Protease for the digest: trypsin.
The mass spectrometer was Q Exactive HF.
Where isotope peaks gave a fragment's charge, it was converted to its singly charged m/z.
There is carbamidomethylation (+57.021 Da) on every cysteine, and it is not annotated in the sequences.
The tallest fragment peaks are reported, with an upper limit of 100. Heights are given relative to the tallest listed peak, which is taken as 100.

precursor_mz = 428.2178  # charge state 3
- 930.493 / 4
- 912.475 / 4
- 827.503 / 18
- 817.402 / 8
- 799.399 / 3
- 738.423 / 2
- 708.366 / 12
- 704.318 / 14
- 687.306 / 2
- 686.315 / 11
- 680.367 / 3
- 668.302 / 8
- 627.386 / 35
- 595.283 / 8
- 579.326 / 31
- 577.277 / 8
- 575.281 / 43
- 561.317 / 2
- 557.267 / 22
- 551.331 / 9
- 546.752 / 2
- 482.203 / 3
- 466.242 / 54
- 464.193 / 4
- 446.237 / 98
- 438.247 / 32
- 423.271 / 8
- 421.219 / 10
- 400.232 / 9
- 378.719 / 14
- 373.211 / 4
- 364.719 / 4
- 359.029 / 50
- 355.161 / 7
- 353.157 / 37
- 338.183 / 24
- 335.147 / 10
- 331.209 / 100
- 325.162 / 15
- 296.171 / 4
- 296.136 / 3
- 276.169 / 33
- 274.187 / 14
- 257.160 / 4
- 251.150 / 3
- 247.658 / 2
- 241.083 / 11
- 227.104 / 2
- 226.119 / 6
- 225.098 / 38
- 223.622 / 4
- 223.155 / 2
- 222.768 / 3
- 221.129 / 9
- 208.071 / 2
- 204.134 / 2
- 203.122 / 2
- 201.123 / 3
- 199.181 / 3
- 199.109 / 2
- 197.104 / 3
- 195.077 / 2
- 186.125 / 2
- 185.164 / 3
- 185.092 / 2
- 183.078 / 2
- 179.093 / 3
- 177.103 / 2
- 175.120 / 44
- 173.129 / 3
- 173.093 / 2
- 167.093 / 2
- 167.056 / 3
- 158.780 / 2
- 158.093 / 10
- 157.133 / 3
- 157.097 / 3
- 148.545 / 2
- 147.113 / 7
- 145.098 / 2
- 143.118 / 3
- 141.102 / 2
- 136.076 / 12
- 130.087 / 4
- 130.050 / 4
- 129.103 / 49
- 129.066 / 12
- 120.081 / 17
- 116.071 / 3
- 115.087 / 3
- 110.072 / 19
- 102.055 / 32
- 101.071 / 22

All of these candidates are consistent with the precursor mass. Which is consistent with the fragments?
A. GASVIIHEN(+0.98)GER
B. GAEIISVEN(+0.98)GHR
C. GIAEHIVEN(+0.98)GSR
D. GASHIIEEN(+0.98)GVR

Answer: D (GASHIIEEN(+0.98)GVR). b and y ions that find a matching peak: 2 for A, 2 for B, 1 for C and 14 for D.

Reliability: 99%
Annotation: {"101.071": "a2", "102.055": "imm E", "110.072": "imm H", "129.066": "b2", "129.103": "GV-28 internal", "157.097": "GV internal", "158.093": "y1-17", "175.120": "y1", "197.104": "SH-28 internal", "223.155": "HI-28 internal", "223.622": "y4^2", "225.098": "SH internal", "251.150": "HI internal", "257.160": "y2-17", "274.187": "y2", "296.136": "ASH internal", "325.162": "a4", "331.209": "y3", "335.147": "b4-18", "338.183": "SHI internal", "353.157": "b4", "438.247": "a5", "446.237": "y4", "466.242": "b5", "551.331": "a6", "557.267": "y5-18", "561.317": "b6-18", "575.281": "y5", "579.326": "b6", "686.315": "y6-18", "687.306": "y6-17", "704.318": "y6", "708.366": "b7", "799.399": "y7-18", "817.402": "y7", "912.475": "y8-18", "930.493": "y8"}